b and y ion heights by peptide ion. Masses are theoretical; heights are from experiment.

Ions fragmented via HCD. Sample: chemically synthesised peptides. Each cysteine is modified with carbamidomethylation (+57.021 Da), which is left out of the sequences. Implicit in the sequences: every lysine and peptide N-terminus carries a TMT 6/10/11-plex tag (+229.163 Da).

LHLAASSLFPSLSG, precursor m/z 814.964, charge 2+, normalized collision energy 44
480.3132	1.00 "b(2)"
593.3973	0.48 "b(3)"
343.2543	0.45 "b(1)"
664.4344	0.41 "b(4)"
735.4715	0.28 "b(5)"
909.5355	0.17 "b(7)"
163.0713	0.13 "y(2)"
822.5035	0.13 "b(6)"
460.2402	0.10 "y(5)"
455.2714	0.07 "b(7)^2"
1022.6196	0.04 "b(8)"
276.1554	0.03 "y(3)"
1169.6880	0.02 "b(9)"

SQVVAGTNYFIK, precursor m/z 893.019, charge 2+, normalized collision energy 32
376.2757	1.00 "y(1)"
643.3976	0.71 "b(4)"
544.3292	0.70 "b(3)"
445.2608	0.59 "b(2)"
1142.6407	0.51 "y(8)"
714.4348	0.42 "b(5)"
489.3598	0.40 "y(2)"
1071.6036	0.37 "y(7)"
317.2022	0.36 "b(1)"
1241.7091	0.34 "y(9)"
636.4282	0.26 "y(3)"
1296.6786	0.24 "b(10)"
986.5468	0.23 "b(8)"
1149.6101	0.20 "b(9)"
771.4562	0.15 "b(6)"
799.4915	0.15 "y(4)"
872.5039	0.14 "b(7)"
913.5345	0.13 "y(5)"
1409.7626	0.13 "b(11)"
1340.7776	0.12 "y(10)"
1014.5822	0.10 "y(6)"

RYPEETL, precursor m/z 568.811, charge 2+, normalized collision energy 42
452.7399	1.00 "b(5)^2"
388.2186	0.82 "b(4)^2"
386.2713	0.61 "b(1)"
233.1496	0.60 "y(2)"
132.1019	0.53 "y(1)"
503.2638	0.34 "b(6)^2"
775.4300	0.27 "b(4)"
904.4726	0.24 "b(5)"
751.3509	0.22 "y(6)"
549.3347	0.13 "b(2)"

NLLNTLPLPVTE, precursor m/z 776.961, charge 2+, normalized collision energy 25
445.2293	1.00 "y(4)"
249.1081	0.60 "y(2)"
785.4719	0.47 "b(5)"
655.3661	0.25 "y(6)"
684.4242	0.13 "b(4)"
570.3813	0.12 "b(3)"
148.0604	0.06 "y(1)"
457.2972	0.06 "b(2)"
348.1765	0.02 "y(3)"
558.3134	0.02 "y(5)"

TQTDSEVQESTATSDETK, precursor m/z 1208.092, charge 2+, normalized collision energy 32
675.3511	1.00 "b(4)"
606.3660	0.83 "y(3)"
891.4257	0.50 "b(6)"
990.4941	0.46 "b(7)"
477.3234	0.43 "y(2)"
376.2757	0.38 "y(1)"
1168.5895	0.34 "y(9)"
909.4727	0.29 "y(6)"
331.2179	0.23 "b(1)"
808.4250	0.23 "y(5)"
1081.5575	0.23 "y(8)"
1247.5953	0.23 "b(9)"
459.2765	0.22 "b(2)"
560.3242	0.20 "b(3)"
980.5098	0.19 "y(7)"
1118.5527	0.14 "b(8)"
762.3831	0.13 "b(5)"
1297.6321	0.11 "y(10)"
721.3929	0.09 "y(4)"
1524.7590	0.08 "y(12)"

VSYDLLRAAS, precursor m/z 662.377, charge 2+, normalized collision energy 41
694.3609	1.00 "b(4)"
630.3933	0.46 "y(6)"
807.4450	0.45 "b(5)"
329.2386	0.16 "b(1)"
995.5156	0.16 "y(9)"
538.8187	0.13 "b(7)^2"
416.2707	0.12 "b(2)"
920.5291	0.11 "b(6)"
579.3340	0.08 "b(3)"
908.4836	0.07 "y(8)"
404.2252	0.05 "y(4)"
517.3093	0.04 "y(5)"
745.4203	0.04 "y(7)"
177.0870	0.03 "y(2)"
106.0499	0.02 "y(1)"
574.3373	0.02 "b(8)^2"
609.8558	0.02 "b(9)^2"

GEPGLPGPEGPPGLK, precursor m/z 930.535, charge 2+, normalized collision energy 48
416.2343	1.00 "b(2)"
570.3085	0.68 "b(4)"
643.4340	0.45 "y(4)"
287.1917	0.42 "b(1)"
376.2757	0.37 "y(1)"
740.4868	0.27 "y(5)"
513.2870	0.26 "b(3)"
683.3926	0.20 "b(5)"
797.5082	0.17 "y(6)"
546.3813	0.13 "y(3)"
489.3598	0.09 "y(2)"
837.4668	0.05 "b(7)"
1023.6036	0.04 "y(8)"
1080.6251	0.03 "y(9)"
1177.6779	0.03 "y(10)"
780.4453	0.02 "b(6)"
926.5508	0.02 "y(7)"